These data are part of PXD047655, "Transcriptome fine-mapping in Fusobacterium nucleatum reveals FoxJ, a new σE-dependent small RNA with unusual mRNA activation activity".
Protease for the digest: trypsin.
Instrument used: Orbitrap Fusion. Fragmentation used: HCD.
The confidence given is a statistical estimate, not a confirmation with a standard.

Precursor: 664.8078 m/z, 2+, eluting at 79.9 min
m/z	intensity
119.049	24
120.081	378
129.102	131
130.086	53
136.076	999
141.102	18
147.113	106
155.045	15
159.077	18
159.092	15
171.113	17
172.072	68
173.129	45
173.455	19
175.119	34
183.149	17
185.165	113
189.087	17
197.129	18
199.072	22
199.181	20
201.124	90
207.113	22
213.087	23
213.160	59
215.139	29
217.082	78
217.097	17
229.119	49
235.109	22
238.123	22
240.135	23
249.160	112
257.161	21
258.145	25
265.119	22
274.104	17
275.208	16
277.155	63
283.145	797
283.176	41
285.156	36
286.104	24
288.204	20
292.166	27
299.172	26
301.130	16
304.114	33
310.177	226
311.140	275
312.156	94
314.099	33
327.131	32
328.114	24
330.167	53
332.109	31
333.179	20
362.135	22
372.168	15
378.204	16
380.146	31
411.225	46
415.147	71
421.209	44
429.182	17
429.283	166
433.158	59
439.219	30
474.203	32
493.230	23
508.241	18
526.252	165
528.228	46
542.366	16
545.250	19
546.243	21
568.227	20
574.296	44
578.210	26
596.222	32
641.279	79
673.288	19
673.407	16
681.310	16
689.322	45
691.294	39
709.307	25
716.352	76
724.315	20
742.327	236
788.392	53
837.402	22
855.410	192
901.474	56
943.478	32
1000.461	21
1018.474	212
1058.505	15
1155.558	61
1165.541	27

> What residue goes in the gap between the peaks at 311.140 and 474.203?
Gap: 163.063 | Match: tyrosine (Y) | Residue mass: 163.063

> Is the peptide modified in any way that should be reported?
No, none to report.

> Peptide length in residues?
10 amino acid residues.

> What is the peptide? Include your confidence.
YFYLTDSEYK
How sure: secure

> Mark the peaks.
ion	m/z
y(1)	147.113
y(2)	310.177
y(3)	439.219
y(4)	526.252
y(5)	641.279
y(6)	742.327
y(7)	855.410
y(8)	1018.474
y(9)	1165.541
b(2)	311.140
b(3)	474.203
y(1)-H2O	129.102
y(1)-NH3	130.086
y(2)-H2O	292.166
y(3)-H2O	421.209
y(4)-H2O	508.241
y(6)-H2O	724.315
y(7)-H2O	837.402
y(8)-H2O	1000.461
a(2)	283.145
int. TD-CO	189.087
int. LT-H2O	197.129
int. TD-H2O	199.072
int. LT	215.139
int. TD	217.082
int. YL-CO	249.160
int. YL	277.155
int. TDS-H2O	286.104
int. TDS	304.114
int. LTD-H2O	312.156
int. DSE-H2O	314.099
int. LTD	330.167
int. DSE	332.109
int. SEY-H2O	362.135
int. YLT	378.204
int. SEY	380.146
int. TDSE	433.158
int. YLTD	493.230
Imm-F	120.081
Imm-Y	136.076

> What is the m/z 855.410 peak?
You are looking at y(7) at m/z 855.410, which corresponds to the last 7 residues (LTDSEYK), charge 1+.

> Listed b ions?
b2 and b3.